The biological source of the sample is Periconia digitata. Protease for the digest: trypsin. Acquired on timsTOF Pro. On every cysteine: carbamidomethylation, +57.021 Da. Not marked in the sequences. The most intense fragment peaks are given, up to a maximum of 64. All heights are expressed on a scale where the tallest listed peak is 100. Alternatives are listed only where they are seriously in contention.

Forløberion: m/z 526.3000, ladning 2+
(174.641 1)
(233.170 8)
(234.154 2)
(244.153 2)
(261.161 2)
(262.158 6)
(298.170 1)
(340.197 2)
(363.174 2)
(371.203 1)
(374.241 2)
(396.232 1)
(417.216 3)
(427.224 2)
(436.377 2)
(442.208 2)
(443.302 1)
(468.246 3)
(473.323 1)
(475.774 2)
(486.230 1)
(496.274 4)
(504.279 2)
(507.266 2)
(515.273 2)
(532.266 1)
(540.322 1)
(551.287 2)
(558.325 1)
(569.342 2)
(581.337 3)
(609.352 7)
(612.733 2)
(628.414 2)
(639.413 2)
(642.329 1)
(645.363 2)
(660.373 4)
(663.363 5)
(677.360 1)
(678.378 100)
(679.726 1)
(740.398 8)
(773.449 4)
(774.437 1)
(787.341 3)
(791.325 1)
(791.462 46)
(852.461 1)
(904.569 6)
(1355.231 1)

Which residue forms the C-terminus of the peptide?
Lysine, i.e. K.

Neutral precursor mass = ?
1050.585 Da, calculated as (m/z − 1.00728) × 2.

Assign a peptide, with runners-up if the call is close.
#1 FLLPLFSSK [very likely, 85%]
#2 none of these [long shot, 15%]

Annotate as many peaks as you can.
261.161	b2
374.241	b3
396.232	y7^2+
468.246	y4
581.337	y5
660.373	y6-18
678.378	y6
773.449	y7-18
774.437	y7-17
791.462	y7

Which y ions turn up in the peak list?
y4, y5, y6 and y7.

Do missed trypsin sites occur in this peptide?
Missed sites: 0.

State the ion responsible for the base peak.
The m/z 678.378 peak is y6, meaning the last 6 residues (PLFSSK), charge 1+.